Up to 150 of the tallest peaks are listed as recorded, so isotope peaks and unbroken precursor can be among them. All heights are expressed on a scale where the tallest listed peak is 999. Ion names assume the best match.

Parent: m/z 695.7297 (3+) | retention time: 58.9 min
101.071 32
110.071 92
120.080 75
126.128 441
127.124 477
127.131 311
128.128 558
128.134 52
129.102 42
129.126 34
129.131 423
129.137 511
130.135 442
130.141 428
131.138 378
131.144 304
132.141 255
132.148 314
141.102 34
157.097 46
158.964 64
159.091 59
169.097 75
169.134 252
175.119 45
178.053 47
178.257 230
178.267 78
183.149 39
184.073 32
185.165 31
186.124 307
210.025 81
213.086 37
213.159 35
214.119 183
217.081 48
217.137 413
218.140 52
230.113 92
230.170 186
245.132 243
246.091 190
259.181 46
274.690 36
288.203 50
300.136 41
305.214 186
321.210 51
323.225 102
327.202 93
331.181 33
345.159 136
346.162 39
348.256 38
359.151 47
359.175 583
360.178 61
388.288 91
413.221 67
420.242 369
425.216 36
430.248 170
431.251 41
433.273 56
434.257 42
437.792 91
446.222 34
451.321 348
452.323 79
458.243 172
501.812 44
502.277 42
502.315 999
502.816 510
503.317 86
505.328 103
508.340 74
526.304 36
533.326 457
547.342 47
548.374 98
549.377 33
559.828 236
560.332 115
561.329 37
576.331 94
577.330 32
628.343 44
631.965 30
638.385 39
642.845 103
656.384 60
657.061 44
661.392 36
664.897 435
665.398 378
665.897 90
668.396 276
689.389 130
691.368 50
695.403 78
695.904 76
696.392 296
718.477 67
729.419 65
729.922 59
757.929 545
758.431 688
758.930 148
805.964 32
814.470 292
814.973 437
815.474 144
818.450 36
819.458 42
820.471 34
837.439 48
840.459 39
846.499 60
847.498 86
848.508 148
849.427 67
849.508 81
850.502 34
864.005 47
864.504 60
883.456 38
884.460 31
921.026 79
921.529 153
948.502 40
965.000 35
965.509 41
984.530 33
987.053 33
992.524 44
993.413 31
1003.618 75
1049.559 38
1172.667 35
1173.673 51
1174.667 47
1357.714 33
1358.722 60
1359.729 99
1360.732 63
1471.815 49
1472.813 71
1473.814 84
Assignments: 502.315: y6^2+, 758.431: y11^2+ isotope, 359.175: b3, 128.128: reporter ion, 757.929: y11^2+, 129.137: reporter ion, 502.816: y6^2+ isotope, 127.124: reporter ion, 130.135: reporter ion, 126.128: reporter ion, 814.973: y12^2+ isotope, 664.897: y9^2+, 130.141: reporter ion, 129.131: reporter ion, 217.137: a2, 131.138: reporter ion, 665.398: y9^2+ isotope, 451.321: y1, 132.148: reporter ion, 127.131: reporter ion, 131.144: reporter ion, 814.470: y12^2+, 132.141: reporter ion, 245.132: b2, 559.828: y7^2+, 305.214: intact tag, 458.243: b4, 430.248: a4, 921.529: y14^2+ isotope, 758.930: y11^2+ 2nd isotope, 815.474: y12^2+ 2nd isotope, 345.159: internal MNV, 560.332: y7^2+ isotope, 327.202: internal NVI, 437.792: y5^2+, 665.897: y9^2+ 2nd isotope, 503.317: y6^2+ 2nd isotope, 921.026: y14^2+, 452.323: y1 isotope, 1003.618: y6, 718.477: y4, 729.419: y10^2+, 360.178: b3 isotope, 656.384: y9-17^2+, 864.504: y13^2+ isotope, 729.922: y10^2+ isotope, 128.134: reporter ion, 218.140: a2 isotope, 864.005: y13^2+, 628.343: b6, 431.251: a4 isotope, 346.162: internal MNV isotope, 129.126: reporter ion, 331.181: a3, 805.964: y12-17^2+
Rank 1: IMNVIGEPIDERGPIK[+304.2071]
Assignment confidence: 98%
Molecular formula: C86[13C]7H158N22[15N]2O27S
Monoisotopic mass: 2084.1625 Da
Precursor error: +2.3 ppm
Explained intensity: 65%
Bond coverage: 11 of 15
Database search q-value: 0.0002
Protein match: ATP synthase F(1) complex catalytic subunit beta, mitochondrial (Atp5f1b, P56480)
Location: 144-159
Species: Mus musculus
Neutral mass: 2084.167 Da
Order taken from the database: I1-M2, P8-I9, G13-I15

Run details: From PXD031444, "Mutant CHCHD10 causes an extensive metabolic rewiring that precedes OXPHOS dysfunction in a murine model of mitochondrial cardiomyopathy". Organism(s): Mus musculus. Sample conditions: material: heart. Peptides were produced with trypsin as the protease. The peptide ions were fragmented by HCD; the mass spectrometer was Orbitrap Fusion Lumos.